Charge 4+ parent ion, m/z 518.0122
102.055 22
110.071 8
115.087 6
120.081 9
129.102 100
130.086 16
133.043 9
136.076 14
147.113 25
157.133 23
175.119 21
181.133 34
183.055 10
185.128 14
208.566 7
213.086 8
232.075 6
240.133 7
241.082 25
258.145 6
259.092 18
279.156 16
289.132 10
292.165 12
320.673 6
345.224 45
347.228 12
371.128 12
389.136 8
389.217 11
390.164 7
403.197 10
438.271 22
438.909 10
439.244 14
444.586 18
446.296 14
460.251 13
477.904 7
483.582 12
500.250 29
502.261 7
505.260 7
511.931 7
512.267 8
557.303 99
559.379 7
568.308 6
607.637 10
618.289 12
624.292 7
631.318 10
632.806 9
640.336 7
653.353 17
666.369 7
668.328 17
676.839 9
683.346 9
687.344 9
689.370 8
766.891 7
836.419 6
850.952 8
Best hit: LAC[Carbamidomethyl]KVDGHKDIQM[Oxidation]PDGIR
Estimated confidence: strong, 90%
Alternatives: none close
PTMs: carbamidomethylation on C3 and oxidation on M13
Molecular formula: C86H145N27O28S2
Precursor error: +0.2 ppm
Bonds covered: 8 of 17
Protein: Cytoplasmic dynein 1 heavy chain 1 (DYNC1H1, Q14204)
Location: 4284-4301
Neutral mass: 2068.020 Da
Residues the ladder does not order: L1-A2, C3-D6, G7-K9, D10-Q12, G16-I17
Identified fragments: imm H (110.071) | imm C(cam) (133.043) | a2 (157.133) | y1 (175.119) | b2 (185.128) | y5^2+ (279.156) | y3 (345.224) | y4 (460.251) | b9^2+ (505.260) | y5 (557.303) | y6-CH4SO (640.336) | b12^2+ (683.346) | b6 (687.344)

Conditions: Sample: Homo sapiens. Sample details: material: right atrium biopsy; clinical group: mitral valve regurgitation; fraction: 1. Peptides were produced with trypsin as the protease. The spectra come from Q Exactive, and fragmentation was by HCD.